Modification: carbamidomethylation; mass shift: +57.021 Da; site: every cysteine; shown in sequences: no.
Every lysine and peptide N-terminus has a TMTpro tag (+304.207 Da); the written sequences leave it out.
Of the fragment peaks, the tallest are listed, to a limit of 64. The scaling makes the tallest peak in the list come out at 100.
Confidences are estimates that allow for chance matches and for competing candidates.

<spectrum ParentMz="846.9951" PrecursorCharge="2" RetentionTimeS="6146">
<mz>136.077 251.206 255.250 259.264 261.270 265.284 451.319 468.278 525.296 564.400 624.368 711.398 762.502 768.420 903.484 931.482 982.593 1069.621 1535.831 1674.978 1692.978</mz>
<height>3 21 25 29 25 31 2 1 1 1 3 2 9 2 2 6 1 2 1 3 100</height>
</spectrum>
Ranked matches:
#1 YGVSGYPTLK	high
Modified residues: only the fixed ones
Molecular formula: C67[13C]14H127N13[15N]4O21
Calculated monoisotopic mass: 1691.9744 Da
Error: +0.8 ppm
Bond coverage: 8 of 9
Interpreted peaks:
Y immonium: 136.077
y1: 451.319
b1: 468.278
b2: 525.296
y2: 564.400
b3: 624.368
b4: 711.398
y4: 762.502
b5: 768.420
a6: 903.484
b6: 931.482
y6: 982.593
y7: 1069.621
precursor: 1692.978

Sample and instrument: The sample under study is from Cricetulus griseus. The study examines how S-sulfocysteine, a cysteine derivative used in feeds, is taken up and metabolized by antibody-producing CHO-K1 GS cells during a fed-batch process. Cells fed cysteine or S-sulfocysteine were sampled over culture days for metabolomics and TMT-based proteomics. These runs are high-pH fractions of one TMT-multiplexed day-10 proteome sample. Protease: trypsin. The spectra were recorded on timsTOF Pro.